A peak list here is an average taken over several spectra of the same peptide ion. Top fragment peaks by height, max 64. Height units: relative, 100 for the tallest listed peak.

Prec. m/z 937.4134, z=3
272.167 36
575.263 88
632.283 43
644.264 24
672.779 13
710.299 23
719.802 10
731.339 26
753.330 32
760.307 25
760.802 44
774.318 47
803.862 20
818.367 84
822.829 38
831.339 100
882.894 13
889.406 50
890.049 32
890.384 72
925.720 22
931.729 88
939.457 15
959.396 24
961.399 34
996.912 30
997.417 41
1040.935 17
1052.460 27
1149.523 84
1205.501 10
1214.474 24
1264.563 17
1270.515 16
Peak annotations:
* 272.167 = y2 +PR
* 731.339 = y6
* 818.367 = y7 +S
* 889.406 = y8 +A
* 1052.460 = y9 +Y
* 1149.523 = y10 +P
* 575.263 = y10++
* 632.283 = y11++ +N
* 753.330 = y14++ +GGQ
* 803.862 = y15++ +T
* 882.894 = y17++ +GT
* 890.049 = y25+++
* 959.396 = b9
* 710.299 = b15++
* 774.318 = b16++ +Q
* 831.339 = b17++ +N
* 961.399 = b19++ +PY
* 996.912 = b20++ +A
* 644.264 = b13-H2O++
* 672.779 = b14-H2O++
* 822.829 = b17-NH3++
* 931.729 = precursor-NH3+++
* 890.384 = y25+++ isotope
* 997.417 = b20++ isotope
Putative peptide: AAPC[Carbamidomethyl]SSHTFSGTTGGQNPYASC[Carbamidomethyl]ADLPR
Assignment confidence: 90%
Modified residues: carbamidomethylation on C4 and carbamidomethylation on C22 | Molecular formula: C116H176N36O42S2 | Calculated monoisotopic mass: 2809.2184 Da | Share of listed intensity explained: 84% | Bond coverage: 13 of 26

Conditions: The biological material was derived from Zea mays. Fragmentation by CID.